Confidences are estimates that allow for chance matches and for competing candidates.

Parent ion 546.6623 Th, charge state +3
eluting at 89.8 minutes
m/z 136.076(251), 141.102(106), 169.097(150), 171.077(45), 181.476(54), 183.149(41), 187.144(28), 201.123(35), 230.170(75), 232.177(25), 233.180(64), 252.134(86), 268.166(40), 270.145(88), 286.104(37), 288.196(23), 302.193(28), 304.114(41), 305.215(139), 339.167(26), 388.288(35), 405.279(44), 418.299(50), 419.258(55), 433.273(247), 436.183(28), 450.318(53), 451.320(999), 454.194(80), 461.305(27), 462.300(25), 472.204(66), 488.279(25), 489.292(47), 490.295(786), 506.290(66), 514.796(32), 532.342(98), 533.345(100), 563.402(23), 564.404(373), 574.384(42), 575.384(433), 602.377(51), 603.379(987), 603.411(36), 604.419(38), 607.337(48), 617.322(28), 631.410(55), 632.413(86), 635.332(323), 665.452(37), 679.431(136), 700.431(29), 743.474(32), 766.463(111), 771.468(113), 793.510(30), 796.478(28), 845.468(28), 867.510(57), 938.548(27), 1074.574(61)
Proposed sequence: [TMTpro]-QGLPATSDIK[TMTpro]
Estimated probability: 0.99
Mods: a TMTpro tag on the N-terminus and a TMTpro tag on K10; Calculated monoisotopic mass: 1636.9645 Da; Explained intensity: 70%; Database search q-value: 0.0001; Neutral mass: 1636.965 Da
Peak annotations: {"internal PA-CO": 141.102, "internal PA": 169.097, "internal PAT-H2O": 252.134, "internal GLP": 268.166, "internal PAT": 270.145, "internal TSD-H2O": 286.104, "internal TSD": 304.114, "intact tag": 305.215, "a1": 405.279, "b1": 433.273, "y1": 451.320, "a2": 462.300, "internal PATSD": 472.204, "b2": 490.295, "y2": 564.404, "a3": 575.384, "b3": 603.379, "y3": 679.431, "b4": 700.431, "a5": 743.474, "y4": 766.463, "b5": 771.468, "y5": 867.510, "y6": 938.548, "b8": 1074.574}

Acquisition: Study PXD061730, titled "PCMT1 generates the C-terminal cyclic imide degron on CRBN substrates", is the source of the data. Species in the dataset: Homo sapiens and Mus musculus. Sample conditions: run type: fraction series; material: hippocampus; tmt channels: wild type and Crbn knockout mice (4 each); fraction: 7. Proteolysis was carried out with trypsin. Fragment spectra were generated by HCD and measured on Orbitrap Eclipse.